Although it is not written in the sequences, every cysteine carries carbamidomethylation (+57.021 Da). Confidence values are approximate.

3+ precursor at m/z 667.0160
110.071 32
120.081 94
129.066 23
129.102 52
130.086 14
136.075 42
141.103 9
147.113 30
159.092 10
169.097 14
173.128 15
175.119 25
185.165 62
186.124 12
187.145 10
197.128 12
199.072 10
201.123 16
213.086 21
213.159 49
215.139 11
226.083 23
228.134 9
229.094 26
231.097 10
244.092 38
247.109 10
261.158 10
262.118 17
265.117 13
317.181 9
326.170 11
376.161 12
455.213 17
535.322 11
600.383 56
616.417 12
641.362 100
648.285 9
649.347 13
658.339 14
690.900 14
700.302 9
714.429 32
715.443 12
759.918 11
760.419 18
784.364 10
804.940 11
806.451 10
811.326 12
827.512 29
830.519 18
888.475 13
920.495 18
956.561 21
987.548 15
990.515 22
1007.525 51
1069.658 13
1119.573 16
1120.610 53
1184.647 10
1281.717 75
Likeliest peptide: ENFNNVPDLELNPIRSK
ID confidence: 0.90
Modified residues: none | Molecular formula: C87H139N25O29 | Theoretical neutral mass: 1998.0171 Da | Matched intensity: 44% | Bond coverage: 10 of 16 | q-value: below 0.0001 | Precursor neutral mass: 1998.026 Da
Assigned peaks:
  120.081 imm(F)
  129.102 y1-H2O
  130.086 y1-NH3
  147.113 y1
  226.083 b2-H2O
  244.092 b2
  326.170 internal-PDL
  376.161 internal-NFN
  455.213 internal-PDLE
  535.322 y9^2
  600.383 y5
  641.362 y11^2
  690.900 y12^2
  700.302 b6-H2O
  714.429 y6
  804.940 y14^2
  827.512 y7
  956.561 y8
  1281.717 y11

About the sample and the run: The study's record names Homo sapiens and Mus musculus. Mouse cerebellum lysed in 8 M urea, in-solution trypsin digestion, label-free nLC-ESI-MS/MS on Orbitrap Exploris 480; sacsin immunoprecipitation eluates from differentiated SH-SY5Y cells analysed on Q Exactive HF. Experimental condition: strain: C57BL/6; material: cerebellum; genotype: Sacs knockout; extract: whole tissue lysate (8 M urea); method: Orbitrap Exploris 480. Peptides were generated by digestion with trypsin. Which fragmentation method? HCD.